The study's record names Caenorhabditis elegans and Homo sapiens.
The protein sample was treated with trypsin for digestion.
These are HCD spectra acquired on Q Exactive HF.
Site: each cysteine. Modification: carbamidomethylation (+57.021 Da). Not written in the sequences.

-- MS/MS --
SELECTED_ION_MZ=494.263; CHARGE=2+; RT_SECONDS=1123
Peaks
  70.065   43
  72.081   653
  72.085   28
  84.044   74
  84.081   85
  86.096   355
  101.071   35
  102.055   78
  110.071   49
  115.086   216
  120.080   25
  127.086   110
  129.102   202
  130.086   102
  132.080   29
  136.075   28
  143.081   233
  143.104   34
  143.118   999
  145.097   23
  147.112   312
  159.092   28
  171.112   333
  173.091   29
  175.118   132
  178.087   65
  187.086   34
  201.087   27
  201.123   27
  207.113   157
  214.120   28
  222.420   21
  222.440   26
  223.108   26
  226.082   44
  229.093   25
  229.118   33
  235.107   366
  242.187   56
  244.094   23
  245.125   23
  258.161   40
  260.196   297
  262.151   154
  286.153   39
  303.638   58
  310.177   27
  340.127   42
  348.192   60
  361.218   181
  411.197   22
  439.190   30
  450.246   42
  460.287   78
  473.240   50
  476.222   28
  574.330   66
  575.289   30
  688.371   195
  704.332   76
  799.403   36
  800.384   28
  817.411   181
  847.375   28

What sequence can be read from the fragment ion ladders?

The precursor's neutral mass is 986.511 Da, given m/z 494.263 and charge 2+.

y series from the C-terminal end, starting value H2O + H+ (19.018):
y1 175.118: +156.100 = R
y2 262.151: +87.033 = S
y3 361.218: +99.067 = V
y4 460.287: +99.069 = V
y5 574.330: +114.043 = N
y6 688.371: +114.041 = N
y7 817.411: +129.040 = E
Final y -> MH+: 170.11 = a gap that fits A + V, or G + L/I (order open)

From these steps alone: [170.11 Da]ENNVVSR.

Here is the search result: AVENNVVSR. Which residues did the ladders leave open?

170.11: AV, 170.106 by calculation
Whole peptide: calculated 986.515 Da, measured 986.511.

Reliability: high, 99%
Fragment matches: a2 = 143.118; immonium V = 72.081; b2 = 171.112; y6 = 688.371; y7 = 817.411; y3 = 361.218; y2 = 262.151; y1 = 175.118; immonium E = 102.055; y4 = 460.287; immonium E-H2O = 84.044; y5 = 574.330; int(EN-H2O) = 226.082; y7-H2O = 799.403; int(VE) = 229.118; int(NV) = 214.120; y7-NH3 = 800.384; int(VE-CO) = 201.123; int(NN) = 229.093; int(EN) = 244.094; y2-NH3 = 245.125